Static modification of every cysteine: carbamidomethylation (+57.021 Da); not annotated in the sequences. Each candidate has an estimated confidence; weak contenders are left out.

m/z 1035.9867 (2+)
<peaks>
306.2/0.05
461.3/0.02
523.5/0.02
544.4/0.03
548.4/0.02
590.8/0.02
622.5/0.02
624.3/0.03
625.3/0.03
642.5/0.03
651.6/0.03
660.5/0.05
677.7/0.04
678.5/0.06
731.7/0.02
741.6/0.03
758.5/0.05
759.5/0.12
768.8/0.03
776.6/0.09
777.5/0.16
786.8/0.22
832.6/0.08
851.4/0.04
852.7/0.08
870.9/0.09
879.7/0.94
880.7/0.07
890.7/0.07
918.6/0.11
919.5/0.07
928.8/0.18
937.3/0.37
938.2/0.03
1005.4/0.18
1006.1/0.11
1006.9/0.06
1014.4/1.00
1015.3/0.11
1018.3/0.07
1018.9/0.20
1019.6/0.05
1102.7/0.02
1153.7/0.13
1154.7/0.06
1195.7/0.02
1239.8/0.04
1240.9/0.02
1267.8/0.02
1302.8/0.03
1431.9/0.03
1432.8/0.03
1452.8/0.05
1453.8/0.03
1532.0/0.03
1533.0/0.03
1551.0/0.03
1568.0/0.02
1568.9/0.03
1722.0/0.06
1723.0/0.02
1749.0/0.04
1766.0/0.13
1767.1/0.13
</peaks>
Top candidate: TPDGEFRDIAHPINSDMR (almost certain, 98%)
Modifications: none
Chemical formula: C87H135N27O30S
Calculated mass: 2069.9589 Da
Explained intensity: 46%
Measured neutral mass: 2069.959 Da
Stretches of unproven order: T1-P2, F6-D8, I9-A10, P12-I13, N14-D16, M17-R18
Peak annotations: y2 (306.2), y5 (622.5), y13-H2O++ (777.5), y13++ (786.8), y7 (832.6), y14++ (851.4), y15-H2O++ (870.9), y15++ (879.7), a8 (890.7), b8 (918.6), b8 isotope (919.5), y16++ (937.3), b10 (1102.7), y10 (1153.7), y10 isotope (1154.7), b11 (1239.8), b11 isotope (1240.9), b13-H2O (1431.9), b16-NH3 (1749.0), b16 (1766.0), b16 isotope (1767.1)

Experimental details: This sample is of Staphylococcus aureus subsp. aureus str. Newman origin. Recorded for this sample: strain: Newman; material: cells; medium: chemically defined medium without methionine; treatment: methionine addition after methionine deprivation; dose: 10 mM methionine. Proteins were digested with trypsin. Fragment masses are of low resolution, good to about 0.5 m/z.